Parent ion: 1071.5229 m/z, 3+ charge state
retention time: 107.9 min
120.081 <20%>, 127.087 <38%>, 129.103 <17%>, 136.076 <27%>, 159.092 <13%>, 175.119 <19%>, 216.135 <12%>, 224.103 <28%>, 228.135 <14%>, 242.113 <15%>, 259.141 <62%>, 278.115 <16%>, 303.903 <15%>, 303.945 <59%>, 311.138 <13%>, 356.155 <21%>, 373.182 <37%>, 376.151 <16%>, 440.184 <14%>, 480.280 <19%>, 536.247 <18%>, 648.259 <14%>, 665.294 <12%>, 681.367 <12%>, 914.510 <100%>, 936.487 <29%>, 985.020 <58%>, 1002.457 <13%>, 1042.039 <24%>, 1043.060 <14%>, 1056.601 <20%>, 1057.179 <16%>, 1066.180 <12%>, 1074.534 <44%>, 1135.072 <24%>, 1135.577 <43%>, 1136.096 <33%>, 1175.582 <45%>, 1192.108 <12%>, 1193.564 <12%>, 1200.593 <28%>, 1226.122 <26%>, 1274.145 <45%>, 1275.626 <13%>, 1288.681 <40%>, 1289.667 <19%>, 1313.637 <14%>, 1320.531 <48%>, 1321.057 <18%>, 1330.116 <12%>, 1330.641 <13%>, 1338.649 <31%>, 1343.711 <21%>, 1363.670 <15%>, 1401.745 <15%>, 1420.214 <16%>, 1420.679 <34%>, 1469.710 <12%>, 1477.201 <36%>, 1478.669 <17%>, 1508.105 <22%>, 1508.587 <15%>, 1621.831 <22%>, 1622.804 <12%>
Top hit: GLDSWPSSFC[Carbamidomethyl]TQKPRKFDC[Carbamidomethyl]ELPDISLK isolated at M+1
Match probability: 0.15
Runners-up: GLDSWPSSFC[Carbamidomethyl]TQ[Deamidated]KPRKFDC[Carbamidomethyl]ELPDISLK, 0.10
Labelled peaks (first sequence):
m/z 914.510: y8
m/z 1074.534: y9
m/z 1420.214: y23²⁺
m/z 129.103: y1-H2O
m/z 1226.122: y20-H2O²⁺
m/z 120.081: Imm-F
m/z 159.092: Imm-W

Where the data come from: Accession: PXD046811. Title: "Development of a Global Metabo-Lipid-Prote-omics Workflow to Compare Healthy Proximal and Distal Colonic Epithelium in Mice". Species of origin: Mus musculus. Sample details: genotype: wild type; health: healthy. Digestion of the proteins employed trypsin. Instrument used: Q Exactive HF-X. Fragmentation used: HCD.